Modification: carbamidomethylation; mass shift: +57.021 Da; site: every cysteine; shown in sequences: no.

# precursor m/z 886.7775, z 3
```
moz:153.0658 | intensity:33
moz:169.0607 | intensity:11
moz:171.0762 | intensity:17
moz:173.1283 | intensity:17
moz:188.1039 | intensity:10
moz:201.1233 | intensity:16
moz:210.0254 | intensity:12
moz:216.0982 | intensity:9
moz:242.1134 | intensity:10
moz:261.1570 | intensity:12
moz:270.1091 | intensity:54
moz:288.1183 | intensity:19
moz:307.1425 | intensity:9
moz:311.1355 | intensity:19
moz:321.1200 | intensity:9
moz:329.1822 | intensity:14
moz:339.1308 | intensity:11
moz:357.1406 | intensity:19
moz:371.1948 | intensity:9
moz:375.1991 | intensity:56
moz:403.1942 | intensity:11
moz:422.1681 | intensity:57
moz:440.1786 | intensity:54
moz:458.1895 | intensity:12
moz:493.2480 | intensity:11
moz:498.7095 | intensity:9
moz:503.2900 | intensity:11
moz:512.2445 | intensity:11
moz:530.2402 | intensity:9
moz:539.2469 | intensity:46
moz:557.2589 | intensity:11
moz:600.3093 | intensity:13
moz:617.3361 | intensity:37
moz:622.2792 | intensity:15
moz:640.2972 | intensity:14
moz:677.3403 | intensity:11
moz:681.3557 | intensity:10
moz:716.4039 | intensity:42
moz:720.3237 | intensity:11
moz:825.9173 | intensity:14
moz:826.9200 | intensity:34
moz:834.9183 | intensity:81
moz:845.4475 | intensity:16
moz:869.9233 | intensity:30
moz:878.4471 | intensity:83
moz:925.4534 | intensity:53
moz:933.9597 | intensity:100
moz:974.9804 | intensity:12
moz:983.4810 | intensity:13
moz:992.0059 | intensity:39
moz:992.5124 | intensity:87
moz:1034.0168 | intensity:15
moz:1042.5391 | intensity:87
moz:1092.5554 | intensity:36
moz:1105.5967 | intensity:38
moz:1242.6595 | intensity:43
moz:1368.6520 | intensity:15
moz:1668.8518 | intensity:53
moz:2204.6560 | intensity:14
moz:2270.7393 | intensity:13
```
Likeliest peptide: EGTSTVTVQSPSGGQHLFEVNKNNK
Confidence in the match: very strong, 99%
PTMs: none
Elemental formula: C112H180N34O41
Monoisotopic mass: 2657.3045 Da
Precursor mass error: +2.3 ppm
Intensity explained: 66%
Backbone bonds with an ion: 14 of 24
Observed mass: 2657.311 Da
Labelled peaks: 261.1570 is y2 | 375.1991 is y3 | 188.1039 is y3++ | 503.2900 is y4 | 617.3361 is y5 | 716.4039 is y6 | 845.4475 is y7 | 992.5124 is y8 | 1105.5967 is y9 | 1242.6595 is y10 | 1668.8518 is y15 | 834.9183 is y15++ | 878.4471 is y16++ | 992.0059 is y18++ | 1042.5391 is y19++ | 288.1183 is b3 | 600.3093 is y5-NH3 | 677.3403 is y11-NH3++ | 825.9173 is y15-H2O++ | 869.9233 is y16-NH3++ | 933.9597 is y17-NH3++ | 983.4810 is y18-NH3++ | 1034.0168 is y19-NH3++ | 169.0607 is b2-H2O | 270.1091 is b3-H2O | 357.1406 is b4-H2O | 458.1895 is b5-H2O | 557.2589 is b6-H2O | 173.1283 is int(TV-CO) | 201.1233 is int(TV) | 216.0982 is int(QS) | 242.1134 is int(PSG) | 329.1822 is int(TVQ)

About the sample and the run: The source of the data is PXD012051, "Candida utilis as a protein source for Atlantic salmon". The sample originates from Salmo salar. Experimental condition: material: blood plasma. Digest: trypsin. The data come from Q Exactive.